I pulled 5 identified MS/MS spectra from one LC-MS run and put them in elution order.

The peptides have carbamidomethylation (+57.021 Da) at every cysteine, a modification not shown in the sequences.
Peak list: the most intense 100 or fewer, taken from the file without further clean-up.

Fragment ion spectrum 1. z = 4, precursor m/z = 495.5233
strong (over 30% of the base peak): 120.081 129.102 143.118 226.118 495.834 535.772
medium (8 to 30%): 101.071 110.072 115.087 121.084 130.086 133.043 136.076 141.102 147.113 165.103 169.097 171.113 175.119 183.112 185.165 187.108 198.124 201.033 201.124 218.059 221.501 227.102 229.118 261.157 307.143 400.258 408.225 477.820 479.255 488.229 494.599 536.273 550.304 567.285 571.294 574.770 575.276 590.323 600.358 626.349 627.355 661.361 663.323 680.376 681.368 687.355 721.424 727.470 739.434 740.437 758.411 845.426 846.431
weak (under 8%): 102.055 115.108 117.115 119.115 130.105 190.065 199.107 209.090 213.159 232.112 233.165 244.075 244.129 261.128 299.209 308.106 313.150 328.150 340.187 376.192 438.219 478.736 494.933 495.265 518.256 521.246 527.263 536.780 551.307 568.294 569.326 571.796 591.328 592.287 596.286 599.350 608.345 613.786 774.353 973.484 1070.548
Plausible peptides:
1. GIKTPEIVAPQSAHAAFNK - 99%
Taxon: Homo sapiens
Precursor neutral mass: 1978.064 Da
Order not fixed by the main ion series: G1-I2, P5-E6, S12-A13
Peak labels: 129.102 (y1-H2O+); 120.081 (imm. F); 535.772 (y10++); 143.118 (a2+); 626.349 (b6+); 739.434 (b7+); 101.071 (imm. Q); 536.273 (y10++ iso1); 147.113 (y1+); 845.426 (y8+); 110.072 (imm. H); 261.157 (y2+); 171.113 (b2+); 400.258 (b4+); 141.102 (b3-H2O++); 130.086 (y1-NH3+); 721.424 (b7-H2O+); 550.304 (y5+); 687.355 (y6+); 740.437 (b7+ iso1); 571.294 (y11++); 846.431 (y8+ iso1); 408.225 (y3+); 627.355 (b6+ iso1); 121.084 (imm. F iso1); 479.255 (y4+); 608.345 (b6-H2O+); 102.055 (imm. E); 478.736 (y9-NH3++); 551.307 (y5+ iso1); 299.209 (b3+); 592.287 (int(PQSAHA)); 340.187 (int(PEI)); 313.150 (int(PQS)); 521.246 (int(PQSAH)); 527.263 (y10-NH3++); 130.105 (y1-H2O+ iso1); 571.796 (y11++ iso1); 973.484 (y9+); 1070.548 (y10+); 328.150 (int(TPE)); 244.129 (y2-NH3+); 536.780 (y10++ iso2)

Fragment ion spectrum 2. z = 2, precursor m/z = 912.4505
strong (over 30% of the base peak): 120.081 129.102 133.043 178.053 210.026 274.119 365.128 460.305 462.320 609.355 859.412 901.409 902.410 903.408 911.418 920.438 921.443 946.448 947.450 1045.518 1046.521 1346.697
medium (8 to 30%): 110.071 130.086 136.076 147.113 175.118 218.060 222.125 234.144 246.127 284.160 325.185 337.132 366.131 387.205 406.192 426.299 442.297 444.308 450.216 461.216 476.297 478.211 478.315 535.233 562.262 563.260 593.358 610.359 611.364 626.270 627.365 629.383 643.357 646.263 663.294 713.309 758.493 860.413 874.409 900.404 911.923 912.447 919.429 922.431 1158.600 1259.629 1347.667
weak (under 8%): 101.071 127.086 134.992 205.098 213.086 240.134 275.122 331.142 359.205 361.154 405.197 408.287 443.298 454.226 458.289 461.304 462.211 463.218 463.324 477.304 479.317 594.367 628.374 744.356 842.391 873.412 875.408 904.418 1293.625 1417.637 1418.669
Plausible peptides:
1. FGCISTLVSPVQEGN[+0.9840]SK - 99%
Taxon: Homo sapiens
Precursor neutral mass: 1822.886 Da
Order not fixed by the main ion series: F1-G2, S5-T6, P10-V11, G14-N15
Peak labels: 365.128 (b3+); 946.448 (y9+); 859.412 (y8+); 133.043 (imm. C(cam)); 1045.518 (y10+); 129.102 (y1-H2O+); 120.081 (imm. F); 1046.521 (y10+ iso1); 947.450 (y9+ iso1); 406.192 (y4+); 860.413 (y8+ iso1); 535.233 (y5+); 234.144 (y2+); 1158.600 (y11+); 663.294 (y6+); 147.113 (y1+); 325.185 (int(PVQ)); 646.263 (y6-NH3+); 450.216 (a4+); 284.160 (int(VSP)); 478.211 (b4+); 337.132 (a3+); 130.086 (y1-NH3+); 366.131 (b3+ iso1); 912.447 (p++); 331.142 (int(GCI)); 361.154 (int(CIS)); 842.391 (y8-NH3+); 744.356 (y7-H2O+); 205.098 (b2+); 101.071 (imm. Q); 454.226 (int(PVQE))

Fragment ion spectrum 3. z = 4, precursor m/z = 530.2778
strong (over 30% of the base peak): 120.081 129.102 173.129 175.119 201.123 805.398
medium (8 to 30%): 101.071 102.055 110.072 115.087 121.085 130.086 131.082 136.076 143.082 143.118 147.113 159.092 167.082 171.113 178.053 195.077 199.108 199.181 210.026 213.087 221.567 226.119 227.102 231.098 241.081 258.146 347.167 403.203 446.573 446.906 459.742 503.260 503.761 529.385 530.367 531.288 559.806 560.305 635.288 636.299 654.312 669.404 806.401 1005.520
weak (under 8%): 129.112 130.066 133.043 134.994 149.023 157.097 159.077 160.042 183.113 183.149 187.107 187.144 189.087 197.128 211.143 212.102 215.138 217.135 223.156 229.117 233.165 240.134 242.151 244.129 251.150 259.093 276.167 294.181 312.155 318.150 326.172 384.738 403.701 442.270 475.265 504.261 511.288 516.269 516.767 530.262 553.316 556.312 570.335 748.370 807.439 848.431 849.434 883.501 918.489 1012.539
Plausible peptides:
1. EEVDKAASGLLSIGLCKGDR - 99%
Taxon: Homo sapiens
Precursor neutral mass: 2117.082 Da
Order not fixed by the main ion series: V3-L10, G18-D19
Peak labels: 805.398 (y7+); 175.119 (y1+); 503.260 (y9++); 102.055 (a1+); 635.288 (y5+); 403.203 (y7++); 806.401 (y7+ iso1); 258.146 (int(SGL)); 159.092 (y4+++); 503.761 (y9++ iso1); 231.098 (a2+); 560.305 (y10++ iso1); 459.742 (y8++); 347.167 (y3+); 654.312 (b6-H2O+); 1005.520 (y9+); 559.806 (y10++); 241.081 (b2-H2O+); 240.134 (int(SGL-H2O)); 403.701 (y7++ iso1); 133.043 (imm. C(cam)); 475.265 (y4+); 318.150 (y5++); 129.112 (imm. R); 918.489 (y8+); 504.261 (y9++ iso2); 748.370 (y6+); 259.093 (b2+)

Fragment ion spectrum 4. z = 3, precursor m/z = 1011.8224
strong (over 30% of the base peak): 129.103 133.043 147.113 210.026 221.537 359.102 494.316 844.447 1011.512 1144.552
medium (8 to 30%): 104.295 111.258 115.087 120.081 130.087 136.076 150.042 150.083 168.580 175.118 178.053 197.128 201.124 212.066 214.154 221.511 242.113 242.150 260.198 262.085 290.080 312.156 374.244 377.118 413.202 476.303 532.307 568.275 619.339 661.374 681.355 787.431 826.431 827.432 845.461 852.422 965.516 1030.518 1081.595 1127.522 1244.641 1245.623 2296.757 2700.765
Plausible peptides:
1. QLSQQLNGLVCESATCVNGEGPASSANLK via the M+1 peak - 90%
Taxon: Homo sapiens
Precursor neutral mass: 3032.445 Da (M+1 peak)
Order not fixed by the main ion series: Q1-L2, S3-V10, C11-V17, G19-E20, P22-A23, S25-A26
Peak labels: 844.447 (y9+); 147.113 (y1+); 129.103 (y1-H2O+); 1144.552 (y12+); 133.043 (imm. C(cam)); 290.080 (int(CE)); 1030.518 (y11+); 787.431 (y8+); 619.339 (y6+); 262.085 (int(TC)); 852.422 (b8-NH3+); 568.275 (b5-NH3+); 532.307 (y5+); 242.150 (b2+); 681.355 (b6-NH3+); 130.087 (y1-NH3+); 312.156 (b3-NH3+); 1081.595 (b10+); 260.198 (y2+); 374.244 (y3+); 826.431 (y9-H2O+); 1127.522 (y12-NH3+); 827.432 (y9-H2O+ iso1); 201.124 (int(LS)); 214.154 (a2+); 965.516 (b9-NH3+)

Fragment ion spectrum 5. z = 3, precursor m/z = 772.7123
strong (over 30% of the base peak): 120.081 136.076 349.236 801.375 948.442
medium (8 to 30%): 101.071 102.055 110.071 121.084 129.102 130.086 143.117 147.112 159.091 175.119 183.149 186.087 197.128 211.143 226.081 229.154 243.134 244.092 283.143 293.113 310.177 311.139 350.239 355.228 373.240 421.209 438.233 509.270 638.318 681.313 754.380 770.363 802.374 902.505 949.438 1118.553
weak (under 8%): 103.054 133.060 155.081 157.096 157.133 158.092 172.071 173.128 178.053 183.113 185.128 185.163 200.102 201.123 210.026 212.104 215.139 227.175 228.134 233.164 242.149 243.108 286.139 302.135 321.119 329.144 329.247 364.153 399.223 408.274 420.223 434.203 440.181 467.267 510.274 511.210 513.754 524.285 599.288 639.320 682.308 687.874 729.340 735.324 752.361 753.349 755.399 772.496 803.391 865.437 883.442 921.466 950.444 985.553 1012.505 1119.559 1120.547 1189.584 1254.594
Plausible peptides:
1. NGPSLTEALENAGIFYEAQYK via the M+1 peak - 90%
Taxon: Homo sapiens
Precursor neutral mass: 2315.115 Da (M+1 peak)
Order not fixed by the main ion series: N1-G2, P3-A8, E10-N11
Peak labels: 120.081 (imm. F); 948.442 (y7+); 801.375 (y6+); 136.076 (imm. Y); 638.318 (y5+); 129.102 (y1-H2O+); 949.438 (y7+ iso1); 509.270 (y4+); 1118.553 (y9+); 102.055 (imm. E); 283.143 (int(FY-CO)); 310.177 (y2+); 147.112 (y1+); 186.087 (int(NA)); 311.139 (int(FY)); 802.374 (y6+ iso1); 101.071 (imm. Q); 421.209 (y3-NH3+); 243.134 (int(LE)); 438.233 (y3+); 226.081 (int(EN-H2O)); 130.086 (y1-NH3+); 244.092 (int(EN)); 121.084 (imm. F iso1); 197.128 (int(LT-H2O)); 293.113 (int(YE)); 770.363 (b8+); 681.313 (b7-H2O+); 172.071 (b2+); 1119.559 (y9+ iso1); 639.320 (y5+ iso1); 200.102 (int(AQ)); 173.128 (int(SL-CO)); 302.135 (int(TEA)); 329.144 (int(EAQ)); 158.092 (int(NA-CO)); 865.437 (b9-H2O+); 183.113 (int(SL-H2O)); 950.444 (y7+ iso2); 510.274 (y4+ iso1); 440.181 (int(FYE)); 243.108 (int(NAG)); 399.223 (int(PSLT)); 215.139 (int(LT)); 157.133 (int(AL-CO)); 883.442 (b9+); 420.223 (y3-H2O+); 185.128 (int(AL)); 1254.594 (b13+); 242.149 (int(AGI)); 1189.584 (y10+); 201.123 (int(SL)); 155.081 (int(GP)); 752.361 (b8-H2O+)

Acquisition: The sample analysed here came from Homo sapiens. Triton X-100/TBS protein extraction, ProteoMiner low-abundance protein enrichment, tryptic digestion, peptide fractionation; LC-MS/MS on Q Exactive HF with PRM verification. Recorded for this sample: material: colon tissue; method: LC-MS/MS, Q Exactive HF. Enzyme used for proteolysis: trypsin. For these spectra the fragmentation method was HCD.